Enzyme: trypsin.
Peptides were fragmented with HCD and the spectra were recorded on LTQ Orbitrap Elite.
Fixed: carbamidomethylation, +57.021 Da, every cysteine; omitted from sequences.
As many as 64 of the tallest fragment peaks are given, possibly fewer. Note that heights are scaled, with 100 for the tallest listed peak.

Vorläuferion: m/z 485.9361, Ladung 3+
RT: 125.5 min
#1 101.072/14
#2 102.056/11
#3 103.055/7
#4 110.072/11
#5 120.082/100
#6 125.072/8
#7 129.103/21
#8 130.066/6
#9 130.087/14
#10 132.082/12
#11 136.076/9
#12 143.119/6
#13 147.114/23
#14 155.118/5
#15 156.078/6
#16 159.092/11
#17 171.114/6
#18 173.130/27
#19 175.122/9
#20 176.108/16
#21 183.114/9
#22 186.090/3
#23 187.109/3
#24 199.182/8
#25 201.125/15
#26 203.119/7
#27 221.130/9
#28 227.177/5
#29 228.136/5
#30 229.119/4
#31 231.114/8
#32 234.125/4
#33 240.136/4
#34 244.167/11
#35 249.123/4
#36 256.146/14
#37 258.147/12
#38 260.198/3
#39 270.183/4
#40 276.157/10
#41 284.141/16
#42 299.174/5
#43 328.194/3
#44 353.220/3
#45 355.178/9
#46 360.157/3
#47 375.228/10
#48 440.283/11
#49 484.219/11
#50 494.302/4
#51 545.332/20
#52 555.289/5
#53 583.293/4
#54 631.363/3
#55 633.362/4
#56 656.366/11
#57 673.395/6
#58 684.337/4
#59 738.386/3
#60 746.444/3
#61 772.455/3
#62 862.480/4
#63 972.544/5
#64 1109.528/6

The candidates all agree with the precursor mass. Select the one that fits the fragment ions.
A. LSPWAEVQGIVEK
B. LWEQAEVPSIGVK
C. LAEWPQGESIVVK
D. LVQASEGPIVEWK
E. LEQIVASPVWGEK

LSPWAEVQGIVEK, option A. Matched b and y ion counts: 10 for A, 1 for B, 2 for C, 1 for D and 2 for E.

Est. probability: 99%
Assigned peaks: y1 at 147.114; y2 at 276.157; y3 at 375.228; y5 at 545.332; y6 at 673.395; y7 at 772.455; y9 at 972.544; b2 at 201.125; b5 at 555.289; b6 at 684.337; y1-H2O at 129.103; y1-NH3 at 130.087; y2-H2O at 258.147; y2-NH3++ at 130.066; y6-NH3 at 656.366; y6-H2O++ at 328.194; b2-H2O at 183.114; a2 at 173.130; a3 at 270.183; QGI internal at 299.174; PWA internal at 355.178; PWAE internal at 484.219; PWAEV internal at 583.293; imm. Q at 101.072; imm. E at 102.056; imm. W at 159.092